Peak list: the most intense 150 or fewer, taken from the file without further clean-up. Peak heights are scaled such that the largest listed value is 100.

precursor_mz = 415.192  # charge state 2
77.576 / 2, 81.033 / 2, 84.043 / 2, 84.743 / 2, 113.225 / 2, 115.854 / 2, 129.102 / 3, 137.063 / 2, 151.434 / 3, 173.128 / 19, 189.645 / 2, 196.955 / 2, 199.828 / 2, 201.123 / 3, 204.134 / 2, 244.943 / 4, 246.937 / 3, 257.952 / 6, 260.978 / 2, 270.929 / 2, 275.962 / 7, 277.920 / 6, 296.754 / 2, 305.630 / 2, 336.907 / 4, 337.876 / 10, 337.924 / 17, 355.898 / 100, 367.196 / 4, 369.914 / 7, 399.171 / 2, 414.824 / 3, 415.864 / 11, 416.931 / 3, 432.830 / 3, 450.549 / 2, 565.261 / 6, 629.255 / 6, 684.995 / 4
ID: TVM(+15.99)DYGK (prob. 90%)
Modifications: oxidation on M3; Cleavages seen: 3 of 6; Species: Treponema denticola; Observed mass: 828.369 Da
Fragment annotation: 129.102 (y1-H2O); 173.128 (a2); 201.123 (b2); 204.134 (y2); 367.196 (y3); 565.261 (y5-CH4SO); 629.255 (y5)

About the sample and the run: The digesting enzyme was trypsin. Recorded on LTQ Orbitrap. Multiply charged fragments may be listed at their singly charged m/z, since the data were charge-deconvoluted.